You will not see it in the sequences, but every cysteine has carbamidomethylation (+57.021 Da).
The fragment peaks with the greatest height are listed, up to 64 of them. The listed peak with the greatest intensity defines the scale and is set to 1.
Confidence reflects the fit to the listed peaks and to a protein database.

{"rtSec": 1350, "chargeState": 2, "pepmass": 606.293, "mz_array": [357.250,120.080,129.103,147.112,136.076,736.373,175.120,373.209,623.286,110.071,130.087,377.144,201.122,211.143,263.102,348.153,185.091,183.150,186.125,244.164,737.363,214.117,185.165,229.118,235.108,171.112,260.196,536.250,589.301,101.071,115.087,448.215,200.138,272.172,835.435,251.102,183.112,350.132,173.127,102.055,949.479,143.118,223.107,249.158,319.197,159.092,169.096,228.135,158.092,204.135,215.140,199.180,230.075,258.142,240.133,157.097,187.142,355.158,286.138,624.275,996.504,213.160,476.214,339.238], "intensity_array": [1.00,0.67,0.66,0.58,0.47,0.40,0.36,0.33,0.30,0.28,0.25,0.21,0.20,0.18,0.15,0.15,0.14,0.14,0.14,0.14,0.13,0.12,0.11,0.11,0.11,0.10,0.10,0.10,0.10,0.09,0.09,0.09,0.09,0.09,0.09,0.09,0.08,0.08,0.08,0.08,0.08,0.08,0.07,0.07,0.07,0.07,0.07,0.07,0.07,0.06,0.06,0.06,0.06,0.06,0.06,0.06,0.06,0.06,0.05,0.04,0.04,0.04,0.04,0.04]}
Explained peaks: y1 at 147.112 | y3 at 319.197 | y5 at 536.250 | y6 at 623.286 | y7 at 736.373 | y8 at 835.435 | y9 at 949.479 | b2 at 263.102 | b3 at 377.144 | b4 at 476.214 | b5 at 589.301 | y1-18 at 129.103 | y1-17 at 130.087 | y2-18 at 200.138 | y2-17 at 201.122 | a2 at 235.108 | Imm-F at 120.080
Peptide candidates:
* FDNVLSGCTAK 99%
Formula: C51H82N14O18S
Backbone bonds with an ion: 7 of 10
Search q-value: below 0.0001
Precursor neutral mass: 1210.571 Da
Residues the ladder does not order: F1-D2, G7-C8, T9-A10

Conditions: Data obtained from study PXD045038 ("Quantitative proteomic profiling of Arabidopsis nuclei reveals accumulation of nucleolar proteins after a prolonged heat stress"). Taxon: Arabidopsis thaliana. Conditions of this sample: strain: Col-0; material: seedling nuclei; time: 15-day-old seedlings; medium: MS medium with 1% sucrose; extract: nuclear protein extract. The protease here was trypsin. Mass spectrometer used: Q Exactive Plus.